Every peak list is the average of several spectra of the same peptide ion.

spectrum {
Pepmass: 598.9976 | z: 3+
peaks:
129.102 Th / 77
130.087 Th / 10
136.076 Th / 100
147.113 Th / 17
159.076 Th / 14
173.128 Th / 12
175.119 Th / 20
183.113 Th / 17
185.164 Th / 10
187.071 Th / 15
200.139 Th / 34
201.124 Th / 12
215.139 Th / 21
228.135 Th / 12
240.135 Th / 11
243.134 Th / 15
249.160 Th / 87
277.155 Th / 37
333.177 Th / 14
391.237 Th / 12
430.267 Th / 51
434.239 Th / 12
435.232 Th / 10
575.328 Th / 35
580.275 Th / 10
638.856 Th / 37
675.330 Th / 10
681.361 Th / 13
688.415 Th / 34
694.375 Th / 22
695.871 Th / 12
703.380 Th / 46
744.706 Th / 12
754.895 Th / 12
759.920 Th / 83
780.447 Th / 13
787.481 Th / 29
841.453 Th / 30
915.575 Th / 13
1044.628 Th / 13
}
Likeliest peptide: LYIETMEKVLGNTRK, 0.99
Chemical formula: C79H135N21O24S
Bond coverage: 10 of 14
Taxon: Escherichia coli
Peak assignments:
* 129.102 = y_1-H2O+
* 130.087 = y_1-NH3+
* 136.076 = imm. Y
* 147.113 = y_1+
* 215.139 = internal IE-CO
* 243.134 = internal IE
* 249.160 = a_2+
* 277.155 = b_2+
* 575.328 = y_5+
* 638.856 = y_11++
* 688.415 = y_6+
* 694.375 = y_12-H2O++
* 703.380 = y_12++
* 759.920 = y_13++
* 787.481 = y_7+
* 841.453 = y_14++
* 915.575 = y_8+
* 1044.628 = y_9+

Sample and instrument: The material is from Escherichia coli. Fragmentation type: HCD.